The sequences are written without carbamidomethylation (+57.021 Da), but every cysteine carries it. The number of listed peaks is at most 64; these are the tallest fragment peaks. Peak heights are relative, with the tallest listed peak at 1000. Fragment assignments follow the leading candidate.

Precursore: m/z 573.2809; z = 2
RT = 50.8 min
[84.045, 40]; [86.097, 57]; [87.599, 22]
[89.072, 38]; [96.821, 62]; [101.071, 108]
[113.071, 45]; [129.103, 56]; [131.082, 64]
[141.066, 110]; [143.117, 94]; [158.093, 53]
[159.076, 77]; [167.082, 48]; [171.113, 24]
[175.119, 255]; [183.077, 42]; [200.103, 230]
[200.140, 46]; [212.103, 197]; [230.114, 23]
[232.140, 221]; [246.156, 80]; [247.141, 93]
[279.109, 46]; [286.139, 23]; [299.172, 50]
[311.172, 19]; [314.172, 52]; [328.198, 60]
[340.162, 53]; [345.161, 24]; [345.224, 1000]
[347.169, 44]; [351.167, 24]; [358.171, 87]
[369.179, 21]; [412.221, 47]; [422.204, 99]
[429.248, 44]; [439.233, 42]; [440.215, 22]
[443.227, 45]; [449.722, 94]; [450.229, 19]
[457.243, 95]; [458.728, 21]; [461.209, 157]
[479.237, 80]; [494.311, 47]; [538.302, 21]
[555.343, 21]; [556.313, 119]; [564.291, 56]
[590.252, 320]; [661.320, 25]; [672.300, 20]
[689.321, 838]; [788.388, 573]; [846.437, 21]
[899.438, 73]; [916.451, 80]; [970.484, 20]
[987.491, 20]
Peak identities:
- y1 +R, 175.119
- y2 +G, 232.140
- y3 +D, 347.169
- y4 +N, 461.209
- y5 +E, 590.252
- y6 +V, 689.321
- y6^2+, 345.161
- y7 +V, 788.388
- y8 +Q, 916.451
- y8^2+, 458.728
- y9 +A, 987.491
- b2 +GT, 159.076
- b3 +A, 230.114
- b4 +Q, 358.171
- b5 +V, 457.243
- b6 +V, 556.313
- y1-NH3, 158.093
- y6-NH3, 672.300
- y8-H2O^2+, 449.722
- b2-H2O, 141.066
- b3-H2O, 212.103
- b4-H2O, 340.162
- b5-H2O, 439.233
- b5-NH3, 440.215
- b6-H2O, 538.302
- a2, 131.082
- a5, 429.248
- int(AQ), 200.103
- int(AQV), 299.172
- E-H2O immonium, 84.045
- Q immonium, 101.071
Peptide call: GTAQVVENDGR (99%)
Modified residues: none | Monoisotopic mass: 1144.5473 Da | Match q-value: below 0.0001 | Neutral mass: 1144.547 Da | Residues the ladder does not order: G1-T2

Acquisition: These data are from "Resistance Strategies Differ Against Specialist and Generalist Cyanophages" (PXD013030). Sample conditions: organism: Synechococcus; treatment: uninfected. Peptides were produced with trypsin as the protease. Measured on Q Exactive (HCD).